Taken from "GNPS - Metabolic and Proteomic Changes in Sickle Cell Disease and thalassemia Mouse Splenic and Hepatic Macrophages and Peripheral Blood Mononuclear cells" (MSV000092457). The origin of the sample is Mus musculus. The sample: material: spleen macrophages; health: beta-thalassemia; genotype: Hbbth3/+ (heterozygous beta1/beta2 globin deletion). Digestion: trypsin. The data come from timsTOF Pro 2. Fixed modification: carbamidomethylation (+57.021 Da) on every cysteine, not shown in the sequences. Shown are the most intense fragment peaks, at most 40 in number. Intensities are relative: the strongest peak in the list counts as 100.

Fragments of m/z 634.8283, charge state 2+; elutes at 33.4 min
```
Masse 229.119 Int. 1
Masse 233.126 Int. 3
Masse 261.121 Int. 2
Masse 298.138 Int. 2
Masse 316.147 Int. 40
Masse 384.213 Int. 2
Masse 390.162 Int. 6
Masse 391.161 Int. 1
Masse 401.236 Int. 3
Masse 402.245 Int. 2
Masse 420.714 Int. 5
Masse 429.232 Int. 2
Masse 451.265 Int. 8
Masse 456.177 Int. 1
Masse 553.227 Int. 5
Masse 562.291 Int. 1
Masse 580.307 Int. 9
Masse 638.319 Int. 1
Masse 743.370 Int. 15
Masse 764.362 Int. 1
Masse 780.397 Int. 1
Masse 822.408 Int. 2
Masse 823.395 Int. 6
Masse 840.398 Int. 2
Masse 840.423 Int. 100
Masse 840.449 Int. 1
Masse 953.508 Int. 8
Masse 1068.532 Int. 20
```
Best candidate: SLDIPYEYLR 95%; or SLDLPYEYLR 5%
Leucine and isoleucine cannot be told apart here.
Calculated mass: 1267.6449 Da
Mass error: -2.2 ppm
Bond coverage: 6 of 9
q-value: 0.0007
Measured neutral mass: 1267.642 Da
Peak annotations under the best match:
  451.27 y3
  580.31 y4
  743.37 y5
  840.42 y6
  420.71 y6²⁺
  953.51 y7
  1068.53 y8
  316.15 b3
  429.23 b4
  562.29 y4-H2O
  822.41 y6-H2O
  823.40 y6-NH3
  298.14 b3-H2O
  401.24 a4
  229.12 internal LD
  233.13 internal PY-CO
  261.12 internal PY
  390.16 internal PYE
  456.18 internal YEY
  553.23 internal PYEY